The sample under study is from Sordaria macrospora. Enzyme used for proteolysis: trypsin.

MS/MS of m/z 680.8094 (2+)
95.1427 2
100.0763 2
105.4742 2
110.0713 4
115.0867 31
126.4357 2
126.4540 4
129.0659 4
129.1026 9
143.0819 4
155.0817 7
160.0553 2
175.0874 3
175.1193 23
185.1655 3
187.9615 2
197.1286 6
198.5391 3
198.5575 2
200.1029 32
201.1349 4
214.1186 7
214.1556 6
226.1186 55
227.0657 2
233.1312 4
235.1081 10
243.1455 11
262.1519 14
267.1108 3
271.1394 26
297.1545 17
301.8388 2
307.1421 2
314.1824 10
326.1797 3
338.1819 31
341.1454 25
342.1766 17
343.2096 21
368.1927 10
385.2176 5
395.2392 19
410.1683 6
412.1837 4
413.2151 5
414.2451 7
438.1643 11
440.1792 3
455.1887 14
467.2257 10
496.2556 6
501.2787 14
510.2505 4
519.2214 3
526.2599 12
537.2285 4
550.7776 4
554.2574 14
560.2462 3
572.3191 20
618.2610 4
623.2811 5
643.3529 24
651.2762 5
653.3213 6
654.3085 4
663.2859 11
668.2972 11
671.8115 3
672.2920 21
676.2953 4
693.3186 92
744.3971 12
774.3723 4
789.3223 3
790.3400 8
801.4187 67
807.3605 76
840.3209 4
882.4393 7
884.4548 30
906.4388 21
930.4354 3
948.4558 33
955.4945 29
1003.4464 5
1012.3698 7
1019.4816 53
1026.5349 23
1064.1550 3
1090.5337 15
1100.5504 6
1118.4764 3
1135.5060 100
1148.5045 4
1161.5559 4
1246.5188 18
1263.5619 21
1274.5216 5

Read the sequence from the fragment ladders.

Neutral mass 1359.604 Da (precursor m/z 680.8094, 2+).

y series, reading in from the C-terminus, initial value water plus a proton (19.018):
y1 175.1193: +156.1015 = R
y2 338.1819: +163.0626 = Y
y3 467.2257: +129.0438 = E
y5 693.3186: +226.0929 = possibly E + P
y6 807.3605: +114.0419 = N
y7 906.4388: +99.0783 = V
y9 1135.5060: +229.0672 = possibly D + N
y10 1263.5619: +128.0559 = Q
What remains between the final y ion and the whole peptide (MH+)? 97.05 = P

b ions in order from the N-terminus, measured from a proton (1.007):
b2 226.1186: +225.1113 = possibly P + Q
b3 341.1454: +115.0268 = D
b4 455.1887: +114.0433 = N
b5 554.2574: +99.0687 = V
b6 668.2972: +114.0398 = N

Together the steps give PQDNVN{226.0929}EYR, with each open stretch written as its mass.

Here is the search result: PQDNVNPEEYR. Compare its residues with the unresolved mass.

PE weighs 226.095, for the gap of 226.0929.
Its calculated mass is 1359.606 Da, and the precursor gives 1359.604.

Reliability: 99%
Peaks accounted for: y1 at 175.1193; int(NV) at 214.1186; b2 at 226.1186; y2 at 338.1819; b3 at 341.1454; b4-17 at 438.1643; b4 at 455.1887; y3 at 467.2257; a5 at 526.2599; b5-17 at 537.2285; b5 at 554.2574; y10-18^2 at 623.2811; b6-17 at 651.2762; b6 at 668.2972; p-18^2 at 671.8115; p-17^2 at 672.2920; y5-17 at 676.2953; y5 at 693.3186; y6-17 at 790.3400; y6 at 807.3605; y7 at 906.4388; y8-17 at 1003.4464; y9-17 at 1118.4764; y9 at 1135.5060; y10 at 1263.5619